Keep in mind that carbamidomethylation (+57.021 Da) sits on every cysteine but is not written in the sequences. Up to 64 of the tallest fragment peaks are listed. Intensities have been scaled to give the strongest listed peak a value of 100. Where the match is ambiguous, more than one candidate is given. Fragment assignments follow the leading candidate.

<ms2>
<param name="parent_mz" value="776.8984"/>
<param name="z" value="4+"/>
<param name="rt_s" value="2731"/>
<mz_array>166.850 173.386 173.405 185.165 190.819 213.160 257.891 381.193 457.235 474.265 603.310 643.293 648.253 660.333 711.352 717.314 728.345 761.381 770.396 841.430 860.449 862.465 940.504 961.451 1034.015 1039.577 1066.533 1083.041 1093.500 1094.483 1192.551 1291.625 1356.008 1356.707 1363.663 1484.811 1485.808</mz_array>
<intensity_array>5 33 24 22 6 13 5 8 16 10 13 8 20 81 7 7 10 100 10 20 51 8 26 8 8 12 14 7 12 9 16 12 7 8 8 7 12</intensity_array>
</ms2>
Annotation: 474.27 -> y4; 603.31 -> y5; 660.33 -> y6; 761.38 -> y7; 381.19 -> y7++; 860.45 -> y8; 1083.04 -> y19++; 213.16 -> b2; 457.24 -> b4; 770.40 -> b7; 841.43 -> b8; 940.50 -> b9; 1039.58 -> b10; 1356.71 -> b13; 1484.81 -> b14; 1066.53 -> b19++; 643.29 -> y6-NH3; 185.17 -> a2; 648.25 -> int(PEYEE); 1485.81 -> b14 iso1
Best match: VIEDIEAAVVGM(+15.99)LKPEYEEIVTGEAEVR - 99%
Molecular formula: C136H222N32O48S
Precursor error: +0.3 ppm
Bonds covered: 14 of 27
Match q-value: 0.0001
Neutral mass: 3103.564 Da

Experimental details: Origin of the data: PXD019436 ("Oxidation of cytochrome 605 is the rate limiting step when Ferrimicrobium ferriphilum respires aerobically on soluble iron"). Sample from Ferrimicrobium acidiphilum DSM 19497. The sample: run type: fraction series; strain: DSM 19497; material: cells; fraction: basic reverse phase fraction 10. For digestion, trypsin was used. Recorded with HCD fragmentation (instrument: Orbitrap Fusion).